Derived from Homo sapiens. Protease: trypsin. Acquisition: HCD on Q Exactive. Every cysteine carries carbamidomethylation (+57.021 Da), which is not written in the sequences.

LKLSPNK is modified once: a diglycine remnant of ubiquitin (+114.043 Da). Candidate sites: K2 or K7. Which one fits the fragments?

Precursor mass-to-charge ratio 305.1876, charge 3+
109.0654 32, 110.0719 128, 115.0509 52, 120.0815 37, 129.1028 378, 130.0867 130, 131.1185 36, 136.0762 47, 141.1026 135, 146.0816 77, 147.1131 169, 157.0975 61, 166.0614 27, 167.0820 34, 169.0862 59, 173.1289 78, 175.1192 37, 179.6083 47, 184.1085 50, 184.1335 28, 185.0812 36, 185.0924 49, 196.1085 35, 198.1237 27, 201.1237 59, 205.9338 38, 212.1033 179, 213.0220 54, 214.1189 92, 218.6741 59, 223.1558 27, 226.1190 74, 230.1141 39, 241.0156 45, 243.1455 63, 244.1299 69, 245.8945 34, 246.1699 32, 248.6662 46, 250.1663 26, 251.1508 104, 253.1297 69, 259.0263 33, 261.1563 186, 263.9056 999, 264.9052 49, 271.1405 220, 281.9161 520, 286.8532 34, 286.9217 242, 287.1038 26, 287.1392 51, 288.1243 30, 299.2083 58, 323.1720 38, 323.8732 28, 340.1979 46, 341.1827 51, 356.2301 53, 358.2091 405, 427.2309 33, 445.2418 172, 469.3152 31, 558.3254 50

Site = K2; peptide = LK(gg)LSPNK. y1 at 147.1131, y3 at 358.2091 and y4 at 445.2418 can be explained by K2 but not by K7.

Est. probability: 99%
Assignments: 129.1028 [y1-H2O], 130.0867 [y1-NH3], 147.1131 [y1], 179.6083 [y3(2+)], 214.1189 [y4-H2O(2+)], 243.1455 [y2-H2O], 244.1299 [y2-NH3], 261.1563 [y2], 340.1979 [y3-H2O], 341.1827 [y3-NH3], 356.2301 [b2], 358.2091 [y3], 427.2309 [y4-H2O], 445.2418 [y4], 469.3152 [b3], 558.3254 [y5]